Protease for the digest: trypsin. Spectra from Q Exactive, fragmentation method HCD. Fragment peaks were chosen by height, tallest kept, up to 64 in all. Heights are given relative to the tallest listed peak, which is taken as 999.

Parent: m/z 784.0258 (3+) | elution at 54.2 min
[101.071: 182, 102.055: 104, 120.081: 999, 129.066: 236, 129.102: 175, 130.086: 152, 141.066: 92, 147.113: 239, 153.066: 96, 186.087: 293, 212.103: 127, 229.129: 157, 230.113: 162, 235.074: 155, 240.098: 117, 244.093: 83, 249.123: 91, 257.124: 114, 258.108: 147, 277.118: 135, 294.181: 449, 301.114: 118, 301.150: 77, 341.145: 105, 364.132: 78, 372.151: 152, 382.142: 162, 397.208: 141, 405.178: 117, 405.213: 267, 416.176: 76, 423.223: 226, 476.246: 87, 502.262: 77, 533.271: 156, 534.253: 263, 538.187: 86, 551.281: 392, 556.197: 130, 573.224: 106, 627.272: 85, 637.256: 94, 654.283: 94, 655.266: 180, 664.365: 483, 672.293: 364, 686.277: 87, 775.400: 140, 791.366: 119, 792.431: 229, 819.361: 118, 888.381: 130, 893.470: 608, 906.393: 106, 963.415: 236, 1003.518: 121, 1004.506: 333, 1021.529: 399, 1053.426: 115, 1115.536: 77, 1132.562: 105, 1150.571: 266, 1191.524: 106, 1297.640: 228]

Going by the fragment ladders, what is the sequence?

With m/z 784.0258 and charge 3+, the precursor has a neutral mass of 2349.056 Da.

y ladder as read from the C-terminus, with water plus a proton (19.018) as the base:
y1 147.113: +128.095 = K
y2 294.181: +147.068 = F
y3 423.223: +129.042 = E
y4 551.281: +128.058 = Q
y5 664.365: +113.084 = L/I
y6 792.431: +128.066 = Q
y7 893.470: +101.039 = T
y8 1021.529: +128.059 = Q
y9 1150.571: +129.042 = E
y10 1297.640: +147.069 = F
Delta (MH+ - last y): 1052.42 = residues not identified by this step

Start at 1.007 (a proton) and follow the b series from the N-terminus:
b? 129.066: +128.059 = a gap that could be Q, or A + G
b? 186.087: +57.021 = G
b? 257.124: +71.037 = A
b? 372.151: +115.027 = possibly D
b? 573.224: +201.073 = a gap that could be N + S
b? 672.293: +99.069 = V
b? 819.361: +147.068 = F
b? 906.393: +87.032 = S
b? 1053.426: +147.033 = M(+15.99)

So far the sequence reads {128.059}GA{115.027}{201.073}VFSM[Oxidation]FEQTQLQEFK, with masses in place of the unread parts. I and L are not distinguished.

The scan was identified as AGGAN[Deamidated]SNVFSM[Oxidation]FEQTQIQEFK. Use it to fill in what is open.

AG weighs 128.059, for the gap of 128.059.
N[Deamidated] weighs 115.027, for the gap of 115.027.
SN weighs 201.075, for the gap of 201.073.
Whole peptide: calculated 2349.058 Da, measured 2349.056.

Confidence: 95%
Peak annotations:
y1: 147.113
y2: 294.181
y3: 423.223
y4: 551.281
y5: 664.365
y6: 792.431
y7: 893.470
y8: 1021.529
y9: 1150.571
y10: 1297.640
b2: 129.066
b3: 186.087
b4: 257.124
b5: 372.151
b7: 573.224
b8: 672.293
b9: 819.361
b10: 906.393
b11: 1053.426
y1-18: 129.102
y1-17: 130.086
y3-18: 405.213
y4-18: 533.271
y4-17: 534.253
y6-17: 775.400
y8-18: 1003.518
y8-17: 1004.506
y8-18^2: 502.262
y9-18: 1132.562
b7-17: 556.197
b8-18: 654.283
b8-17: 655.266
b10-18: 888.381
a2: 101.071
a4: 229.129
a9: 791.366
internal-QT-18: 212.103
internal-QT: 230.113
internal-SM[Oxidation]: 235.074
internal-EQ-18: 240.098
internal-GAN[Deamidated]: 244.093
internal-FE-28: 249.123
internal-EQ: 258.108
internal-FE: 277.118
internal-GGAN[Deamidated]: 301.114
internal-SNV: 301.150
internal-FSM[Oxidation]-18: 364.132
internal-FSM[Oxidation]: 382.142
internal-FEQ: 405.178
internal-N[Deamidated]SNV: 416.176
imm E: 102.055
imm F: 120.081